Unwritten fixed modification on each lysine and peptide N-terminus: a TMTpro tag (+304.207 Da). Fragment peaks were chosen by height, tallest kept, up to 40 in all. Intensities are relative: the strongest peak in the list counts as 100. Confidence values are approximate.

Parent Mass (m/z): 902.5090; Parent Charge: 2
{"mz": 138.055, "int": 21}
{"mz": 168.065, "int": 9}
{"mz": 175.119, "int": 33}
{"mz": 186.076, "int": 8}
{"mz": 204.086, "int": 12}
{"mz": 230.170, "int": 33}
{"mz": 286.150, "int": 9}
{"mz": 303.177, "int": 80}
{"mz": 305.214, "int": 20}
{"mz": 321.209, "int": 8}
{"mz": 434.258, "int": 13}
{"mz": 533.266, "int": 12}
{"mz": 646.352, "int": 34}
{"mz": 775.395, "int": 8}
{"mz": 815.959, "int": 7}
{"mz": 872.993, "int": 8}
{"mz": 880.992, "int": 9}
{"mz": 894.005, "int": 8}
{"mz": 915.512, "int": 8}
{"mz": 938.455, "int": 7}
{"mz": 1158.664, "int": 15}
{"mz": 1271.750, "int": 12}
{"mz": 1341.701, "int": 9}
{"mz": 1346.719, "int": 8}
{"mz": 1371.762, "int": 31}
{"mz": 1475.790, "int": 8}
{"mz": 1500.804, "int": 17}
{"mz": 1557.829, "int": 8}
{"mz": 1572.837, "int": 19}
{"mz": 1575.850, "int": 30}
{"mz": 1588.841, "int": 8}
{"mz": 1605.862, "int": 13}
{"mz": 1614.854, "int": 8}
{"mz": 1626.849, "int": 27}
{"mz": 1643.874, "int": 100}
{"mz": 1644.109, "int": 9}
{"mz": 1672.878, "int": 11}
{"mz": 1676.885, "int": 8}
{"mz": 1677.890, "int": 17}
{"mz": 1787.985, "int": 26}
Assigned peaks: y1 = 175.119; y2-NH3 = 286.150; y2 = 303.177; cleaved tag = 305.214; b1 = 434.258; y4 = 533.266; y5 = 646.352; y6 = 775.395; y7 = 938.455; b4 = 1158.664; b5 = 1271.750
Likeliest peptide: EKYEITEQR, confident, 99%
Mods: only the fixed ones | Calculated mass: 1803.0024 Da | Intensity explained: 33% | Backbone bonds with an ion: 7 of 8 | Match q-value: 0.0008 | Organism: Mus musculus | Observed mass: 1803.003 Da

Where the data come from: Source species: Mus musculus. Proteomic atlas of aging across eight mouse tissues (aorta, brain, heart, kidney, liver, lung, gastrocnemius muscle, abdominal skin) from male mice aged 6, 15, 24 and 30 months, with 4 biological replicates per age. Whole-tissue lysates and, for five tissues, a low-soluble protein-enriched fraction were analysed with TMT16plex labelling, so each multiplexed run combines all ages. Enzymatic digestion was performed using trypsin. Acquisition was done on Orbitrap Fusion Lumos.